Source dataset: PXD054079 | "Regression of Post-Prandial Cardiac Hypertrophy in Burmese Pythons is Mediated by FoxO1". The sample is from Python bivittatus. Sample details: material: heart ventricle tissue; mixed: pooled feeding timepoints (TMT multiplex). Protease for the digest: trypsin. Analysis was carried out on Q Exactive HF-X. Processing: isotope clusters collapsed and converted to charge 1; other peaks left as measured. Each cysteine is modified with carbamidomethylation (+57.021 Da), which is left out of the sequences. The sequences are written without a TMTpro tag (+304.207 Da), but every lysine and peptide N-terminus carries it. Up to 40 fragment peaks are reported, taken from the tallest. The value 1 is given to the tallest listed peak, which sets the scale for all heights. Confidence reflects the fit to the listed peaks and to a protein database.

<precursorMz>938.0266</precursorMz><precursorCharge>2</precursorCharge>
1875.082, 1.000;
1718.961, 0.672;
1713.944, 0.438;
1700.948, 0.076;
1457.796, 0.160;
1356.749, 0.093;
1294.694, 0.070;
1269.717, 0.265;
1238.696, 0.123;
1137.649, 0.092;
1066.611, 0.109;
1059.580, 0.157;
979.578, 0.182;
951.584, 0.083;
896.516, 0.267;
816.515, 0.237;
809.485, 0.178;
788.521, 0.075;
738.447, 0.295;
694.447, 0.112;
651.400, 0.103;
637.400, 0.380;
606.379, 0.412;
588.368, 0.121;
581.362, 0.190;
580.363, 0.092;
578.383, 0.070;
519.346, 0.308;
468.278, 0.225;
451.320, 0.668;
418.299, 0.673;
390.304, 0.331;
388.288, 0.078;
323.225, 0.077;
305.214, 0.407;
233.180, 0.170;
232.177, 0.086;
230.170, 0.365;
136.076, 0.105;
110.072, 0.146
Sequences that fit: {"YLLQDTWAEK": "near certain, 98%"}
Precursor error: -2.6 ppm | Cleavages seen: 6 of 9 | Source protein: ERO1-like protein alpha (ERO1A, A0A9F5IQS4) | Taxon: Python bivittatus | Precursor neutral mass: 1874.039 Da | Residues whose order the peaks leave open: Q4-W7
Peaks accounted for:
1875.082, 1.000 ?;
1718.961, 0.672 ?;
1713.944, 0.438 ?;
1700.948, 0.076 ?;
1457.796, 0.160 ?;
1356.749, 0.093 ?;
1294.694, 0.070 y8;
1269.717, 0.265 ?;
1238.696, 0.123 ?;
1137.649, 0.092 ?;
1066.611, 0.109 ?;
1059.580, 0.157 ?;
979.578, 0.182 ?;
951.584, 0.083 ?;
896.516, 0.267 ?;
816.515, 0.237 ?;
809.485, 0.178 ?;
788.521, 0.075 ?;
738.447, 0.295 ?;
694.447, 0.112 b3;
651.400, 0.103 y3;
637.400, 0.380 ?;
606.379, 0.412 ?;
588.368, 0.121 ?;
581.362, 0.190 b2;
580.363, 0.092 y2;
578.383, 0.070 ?;
519.346, 0.308 ?;
468.278, 0.225 b1;
451.320, 0.668 y1;
418.299, 0.673 ?;
390.304, 0.331 ?;
388.288, 0.078 ?;
323.225, 0.077 ?;
305.214, 0.407 intact tag;
233.180, 0.170 ?;
232.177, 0.086 ?;
230.170, 0.365 ?;
136.076, 0.105 Imm-Y;
110.072, 0.146 ?